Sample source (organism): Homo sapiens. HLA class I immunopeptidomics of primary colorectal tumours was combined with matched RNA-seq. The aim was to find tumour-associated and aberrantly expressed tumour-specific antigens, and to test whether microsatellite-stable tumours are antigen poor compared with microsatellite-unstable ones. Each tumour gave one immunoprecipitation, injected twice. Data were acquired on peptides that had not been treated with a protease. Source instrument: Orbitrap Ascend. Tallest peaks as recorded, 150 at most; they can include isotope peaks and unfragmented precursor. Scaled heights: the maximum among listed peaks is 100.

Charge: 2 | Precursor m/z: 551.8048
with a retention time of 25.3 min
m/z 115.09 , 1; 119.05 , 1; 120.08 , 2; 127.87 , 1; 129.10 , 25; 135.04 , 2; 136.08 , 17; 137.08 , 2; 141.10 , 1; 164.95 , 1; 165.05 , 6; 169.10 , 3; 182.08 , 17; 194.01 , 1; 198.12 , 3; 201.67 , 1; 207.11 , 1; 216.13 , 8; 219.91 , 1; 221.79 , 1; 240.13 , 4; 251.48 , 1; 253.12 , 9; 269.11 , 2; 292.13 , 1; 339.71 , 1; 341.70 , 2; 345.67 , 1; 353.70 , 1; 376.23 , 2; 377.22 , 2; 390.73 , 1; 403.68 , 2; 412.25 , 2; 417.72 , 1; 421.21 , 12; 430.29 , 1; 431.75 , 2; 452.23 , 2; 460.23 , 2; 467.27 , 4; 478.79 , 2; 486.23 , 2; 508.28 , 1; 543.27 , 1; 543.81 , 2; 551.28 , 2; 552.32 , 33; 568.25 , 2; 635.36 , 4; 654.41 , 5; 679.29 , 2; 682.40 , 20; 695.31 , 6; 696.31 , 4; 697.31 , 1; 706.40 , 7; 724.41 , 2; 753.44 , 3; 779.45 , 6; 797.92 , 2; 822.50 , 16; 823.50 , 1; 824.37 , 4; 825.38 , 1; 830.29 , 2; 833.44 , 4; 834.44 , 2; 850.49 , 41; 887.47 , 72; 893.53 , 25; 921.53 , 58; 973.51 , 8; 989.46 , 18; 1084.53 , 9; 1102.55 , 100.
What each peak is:
m/z 182.08: y(1) +Y
m/z 253.12: y(2) +A
m/z 421.21: y(4) +PA
m/z 887.47: y(8)
m/z 508.28: y(9)++ +K
m/z 216.13: b(2) +SK
m/z 682.40: b(6)
m/z 341.70: b(6)++
m/z 779.45: b(7) +P
m/z 850.49: b(8) +A
m/z 921.53: b(9) +A
m/z 198.12: b(2)-H2O
m/z 654.41: a(6)
m/z 822.50: a(8)
m/z 893.53: a(9)
m/z 141.10: internal-PA-CO
m/z 169.10: internal-PA
m/z 240.13: internal-PAA
m/z 467.27: internal-PRNV
m/z 635.36: internal-PRNVPA
m/z 136.08: immonium Y
m/z 137.08: immonium Y M+1
m/z 823.50: a(8) M+1
Shortlist:
* SKPRNVPAAY (prob. 99%)
PTMs: none
Calculated monoisotopic mass: 1101.5931 Da
Intensity explained: 54%
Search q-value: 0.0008
Species: Homo sapiens
Precursor neutral mass: 1101.595 Da